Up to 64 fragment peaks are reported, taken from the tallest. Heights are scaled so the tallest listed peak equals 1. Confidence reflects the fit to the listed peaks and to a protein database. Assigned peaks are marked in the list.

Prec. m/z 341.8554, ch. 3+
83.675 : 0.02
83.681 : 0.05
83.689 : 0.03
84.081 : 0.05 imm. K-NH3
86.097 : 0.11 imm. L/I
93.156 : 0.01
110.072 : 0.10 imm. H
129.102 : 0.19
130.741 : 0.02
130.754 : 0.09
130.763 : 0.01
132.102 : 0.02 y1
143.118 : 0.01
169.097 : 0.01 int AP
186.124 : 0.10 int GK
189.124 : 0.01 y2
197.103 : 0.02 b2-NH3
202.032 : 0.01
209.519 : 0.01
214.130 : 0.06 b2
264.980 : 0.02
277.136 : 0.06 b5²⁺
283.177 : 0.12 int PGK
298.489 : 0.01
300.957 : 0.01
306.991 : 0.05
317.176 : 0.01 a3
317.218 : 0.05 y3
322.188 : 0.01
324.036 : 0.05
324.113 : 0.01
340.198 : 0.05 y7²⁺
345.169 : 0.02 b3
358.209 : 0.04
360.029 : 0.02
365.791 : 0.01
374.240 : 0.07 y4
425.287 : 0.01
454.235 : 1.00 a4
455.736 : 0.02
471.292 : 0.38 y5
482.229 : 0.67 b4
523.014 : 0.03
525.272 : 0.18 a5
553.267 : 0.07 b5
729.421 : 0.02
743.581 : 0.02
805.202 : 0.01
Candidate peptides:
1. GRMHAPGKGL: 99%
Mods: none | Molecular formula: C43H74N16O11S | Precursor error: +0.0 ppm | Share of listed intensity explained: 80% | Backbone bonds with an ion: 8 of 9 | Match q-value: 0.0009 | Taxon: Homo sapiens

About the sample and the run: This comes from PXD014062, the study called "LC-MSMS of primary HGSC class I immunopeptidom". Material from Homo sapiens was analysed. Conditions of this sample: material: ovarian tumor tissue; clinical group: high-grade serous ovarian carcinoma; extract: MHC class I immunoprecipitated peptides (W6/32). Note that the peptides were measured with no protease digestion. The spectra were recorded on Q Exactive HF.